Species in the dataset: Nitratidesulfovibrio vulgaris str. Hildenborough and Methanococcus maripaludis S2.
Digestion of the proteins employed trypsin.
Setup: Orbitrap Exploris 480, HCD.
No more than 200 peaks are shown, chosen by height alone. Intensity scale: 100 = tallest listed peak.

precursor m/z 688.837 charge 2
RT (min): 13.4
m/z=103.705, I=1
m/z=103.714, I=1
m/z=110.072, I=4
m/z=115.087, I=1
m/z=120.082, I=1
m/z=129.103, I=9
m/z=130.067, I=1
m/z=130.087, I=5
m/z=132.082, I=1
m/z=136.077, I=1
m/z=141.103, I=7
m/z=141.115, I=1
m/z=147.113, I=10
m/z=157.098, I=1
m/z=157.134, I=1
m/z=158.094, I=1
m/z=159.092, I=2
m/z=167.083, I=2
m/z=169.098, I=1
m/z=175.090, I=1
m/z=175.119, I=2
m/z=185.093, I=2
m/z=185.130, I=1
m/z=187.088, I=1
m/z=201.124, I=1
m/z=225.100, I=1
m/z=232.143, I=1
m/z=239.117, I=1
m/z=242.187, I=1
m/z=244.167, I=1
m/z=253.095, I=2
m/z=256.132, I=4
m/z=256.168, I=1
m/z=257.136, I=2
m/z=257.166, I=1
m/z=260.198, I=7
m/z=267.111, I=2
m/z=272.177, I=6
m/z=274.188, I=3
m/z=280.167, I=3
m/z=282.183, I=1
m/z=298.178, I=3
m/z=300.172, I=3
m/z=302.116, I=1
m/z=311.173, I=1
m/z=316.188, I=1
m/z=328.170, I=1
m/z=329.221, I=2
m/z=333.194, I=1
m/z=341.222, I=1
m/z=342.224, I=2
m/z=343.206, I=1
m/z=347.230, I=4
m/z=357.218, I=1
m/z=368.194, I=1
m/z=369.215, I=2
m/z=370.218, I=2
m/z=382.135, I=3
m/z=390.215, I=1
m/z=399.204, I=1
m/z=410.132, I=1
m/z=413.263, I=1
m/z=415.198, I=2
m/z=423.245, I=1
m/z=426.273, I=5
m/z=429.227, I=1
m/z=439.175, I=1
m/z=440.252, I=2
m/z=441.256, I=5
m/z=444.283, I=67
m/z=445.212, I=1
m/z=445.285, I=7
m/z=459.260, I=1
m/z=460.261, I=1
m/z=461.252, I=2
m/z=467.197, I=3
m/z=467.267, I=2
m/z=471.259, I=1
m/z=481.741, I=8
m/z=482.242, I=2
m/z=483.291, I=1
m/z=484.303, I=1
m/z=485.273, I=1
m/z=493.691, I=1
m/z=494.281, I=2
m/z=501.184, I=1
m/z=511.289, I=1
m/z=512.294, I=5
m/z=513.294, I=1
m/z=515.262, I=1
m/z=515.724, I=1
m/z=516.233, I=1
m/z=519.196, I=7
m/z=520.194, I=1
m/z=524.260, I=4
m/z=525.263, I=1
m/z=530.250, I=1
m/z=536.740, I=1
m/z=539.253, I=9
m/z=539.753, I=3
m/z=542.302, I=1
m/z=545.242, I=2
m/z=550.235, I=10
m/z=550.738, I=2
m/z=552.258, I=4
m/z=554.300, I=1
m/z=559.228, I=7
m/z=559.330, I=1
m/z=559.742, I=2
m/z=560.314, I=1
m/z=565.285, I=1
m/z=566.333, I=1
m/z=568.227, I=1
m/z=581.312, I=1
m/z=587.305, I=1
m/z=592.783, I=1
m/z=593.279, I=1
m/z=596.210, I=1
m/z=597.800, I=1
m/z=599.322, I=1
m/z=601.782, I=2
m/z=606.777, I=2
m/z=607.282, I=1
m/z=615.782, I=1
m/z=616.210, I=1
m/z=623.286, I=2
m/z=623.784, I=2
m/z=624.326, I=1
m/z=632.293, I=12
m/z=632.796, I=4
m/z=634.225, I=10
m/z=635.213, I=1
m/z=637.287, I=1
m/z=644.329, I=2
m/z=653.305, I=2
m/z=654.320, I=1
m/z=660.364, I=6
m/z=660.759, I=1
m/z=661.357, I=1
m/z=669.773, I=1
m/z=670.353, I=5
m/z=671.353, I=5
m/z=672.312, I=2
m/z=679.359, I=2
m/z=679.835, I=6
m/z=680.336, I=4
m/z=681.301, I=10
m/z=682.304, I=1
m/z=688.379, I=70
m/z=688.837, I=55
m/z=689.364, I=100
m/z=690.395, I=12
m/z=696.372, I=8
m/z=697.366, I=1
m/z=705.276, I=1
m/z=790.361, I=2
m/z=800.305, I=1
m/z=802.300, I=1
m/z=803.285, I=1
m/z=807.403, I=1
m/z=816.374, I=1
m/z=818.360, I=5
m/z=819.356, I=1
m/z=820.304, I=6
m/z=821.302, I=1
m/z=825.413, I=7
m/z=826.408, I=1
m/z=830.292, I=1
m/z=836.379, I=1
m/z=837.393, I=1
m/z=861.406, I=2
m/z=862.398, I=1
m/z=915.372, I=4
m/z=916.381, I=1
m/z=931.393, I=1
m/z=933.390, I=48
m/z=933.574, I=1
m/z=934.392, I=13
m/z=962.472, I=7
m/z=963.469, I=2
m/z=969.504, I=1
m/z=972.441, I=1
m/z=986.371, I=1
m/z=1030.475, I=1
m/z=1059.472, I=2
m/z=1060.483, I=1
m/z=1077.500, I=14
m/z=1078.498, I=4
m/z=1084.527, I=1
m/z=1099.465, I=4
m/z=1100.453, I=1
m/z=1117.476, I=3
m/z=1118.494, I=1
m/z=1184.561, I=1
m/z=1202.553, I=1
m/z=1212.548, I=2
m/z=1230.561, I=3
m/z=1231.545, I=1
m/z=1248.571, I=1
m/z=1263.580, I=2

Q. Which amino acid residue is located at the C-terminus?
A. K, that is, lysine.

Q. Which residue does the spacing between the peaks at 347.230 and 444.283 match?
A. Gap of 97.053 observed, consistent with residue mass 97.053 for proline (P).

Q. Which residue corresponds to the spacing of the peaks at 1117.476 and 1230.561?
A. Observed 113.085, residue mass 113.084, matched to leucine or isoleucine (L/I).

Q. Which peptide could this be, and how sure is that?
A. IWDHEHDPSLK [high]

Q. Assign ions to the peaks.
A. {"110.07": "imm. H", "129.10": "y1-H2O", "130.09": "y1-NH3", "147.11": "y1", "157.10": "PS-CO internal", "159.09": "imm. W", "167.08": "PS-H2O internal", "185.09": "PS internal", "201.12": "SL internal", "225.10": "DH-CO internal", "239.12": "HE-CO internal", "242.19": "y2-H2O", "253.10": "DH internal", "260.20": "y2", "267.11": "HE internal", "272.18": "a2", "280.17": "PSL-H2O internal", "298.18": "PSL internal", "300.17": "b2", "302.12": "WD internal", "329.22": "y3-H2O", "347.23": "y3", "382.14": "DHE internal", "415.20": "b3", "426.27": "y4-H2O", "439.18": "WDH internal", "444.28": "y4", "445.29": "y4+i", "467.20": "b7^2", "481.74": "y8^2", "482.24": "y8^2+i", "515.72": "b8^2", "519.20": "DHEH internal", "524.26": "a4", "525.26": "a4+i", "530.25": "y9-H2O^2", "539.25": "y9^2", "539.75": "y9^2+i", "550.24": "b9-H2O^2", "550.74": "b9-H2O^2+i", "552.26": "b4", "606.78": "b10-H2O^2", "607.28": "b10-H2O^2+i", "615.78": "b10^2", "623.29": "y10-H2O^2", "623.78": "y10-NH3^2", "632.29": "y10^2", "632.80": "y10^2+i", "653.31": "a5", "679.84": "parent-H2O^2", "680.34": "parent-H2O^2+i", "681.30": "b5", "682.30": "b5+i", "688.84": "parent^2", "696.37": "y6", "790.36": "a6", "807.40": "y7-H2O", "818.36": "b6", "825.41": "y7", "915.37": "b7-H2O", "916.38": "b7-H2O+i", "933.39": "b7", "934.39": "b7+i", "962.47": "y8", "963.47": "y8+i", "1077.50": "y9", "1078.50": "y9+i", "1099.47": "b9-H2O", "1117.48": "b9", "1212.55": "b10-H2O", "1230.56": "b10", "1263.58": "y10"}